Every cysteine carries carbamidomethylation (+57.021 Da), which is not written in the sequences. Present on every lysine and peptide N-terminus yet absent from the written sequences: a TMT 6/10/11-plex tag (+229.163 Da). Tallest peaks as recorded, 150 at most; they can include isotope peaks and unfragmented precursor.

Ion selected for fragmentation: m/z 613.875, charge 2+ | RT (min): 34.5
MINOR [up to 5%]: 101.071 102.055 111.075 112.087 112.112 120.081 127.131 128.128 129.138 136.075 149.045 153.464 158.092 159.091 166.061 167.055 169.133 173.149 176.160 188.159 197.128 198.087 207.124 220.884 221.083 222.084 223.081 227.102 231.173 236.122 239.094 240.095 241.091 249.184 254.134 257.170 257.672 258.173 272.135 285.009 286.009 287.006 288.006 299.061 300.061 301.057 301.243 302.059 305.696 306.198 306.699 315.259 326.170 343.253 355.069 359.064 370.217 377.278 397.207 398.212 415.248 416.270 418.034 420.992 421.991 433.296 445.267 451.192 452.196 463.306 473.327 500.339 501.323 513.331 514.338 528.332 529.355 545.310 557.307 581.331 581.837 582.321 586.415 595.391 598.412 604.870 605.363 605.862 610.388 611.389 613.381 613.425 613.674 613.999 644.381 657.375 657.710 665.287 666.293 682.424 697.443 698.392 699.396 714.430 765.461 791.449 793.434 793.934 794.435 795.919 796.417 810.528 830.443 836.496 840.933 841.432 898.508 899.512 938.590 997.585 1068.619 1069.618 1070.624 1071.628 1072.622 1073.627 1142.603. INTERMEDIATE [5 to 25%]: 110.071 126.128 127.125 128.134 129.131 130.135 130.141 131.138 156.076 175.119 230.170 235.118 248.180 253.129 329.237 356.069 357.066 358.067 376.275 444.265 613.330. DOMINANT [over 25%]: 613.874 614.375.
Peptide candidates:
- VSLPALQNR (confidence 99%)
Chemical formula: C51[13C]4H96N15[15N]O15; Calculated mass: 1225.7346 Da; Matched intensity: 55%; Bonds covered: 7 of 8; Observed mass: 1225.735 Da; Residues the ladder does not order: P4-A5
Annotation: y1 at 175.119 | y6 at 698.392 | y8 at 898.508 | b1 at 329.237 | b2 at 416.270 | b3 at 529.355 | b5 at 697.443 | b6 at 810.528 | b7 at 938.590 | y1-17 at 158.092 | y2-17 at 272.135 | a1 at 301.243 | p-18^2+ at 604.870 | p-17^2+ at 605.363 | p^2+ at 613.874 | Q immonium at 101.071 | R-17 immonium at 112.087 | whole tag at 230.170 | reporter ion at 126.128 | reporter ion at 127.125 | reporter ion at 127.131 | reporter ion at 128.128 | reporter ion at 128.134 | reporter ion at 129.131 | reporter ion at 129.138 | reporter ion at 130.135 | reporter ion at 130.141 | reporter ion at 131.138 | whole tag M+1 at 231.173 | p-17^2+ M+1 at 605.862 | p^2+ M+1 at 614.375 | y6 M+1 at 699.396 | y8 M+1 at 899.512

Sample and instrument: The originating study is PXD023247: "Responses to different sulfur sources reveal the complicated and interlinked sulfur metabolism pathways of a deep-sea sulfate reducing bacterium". Organism of origin: Oceanidesulfovibrio marinus. Conditions of this sample: run type: fraction series; strain: CS1; material: cells. Digestion was done with trypsin. The mass spectrometer used was Q Exactive Plus, with HCD as the fragmentation method.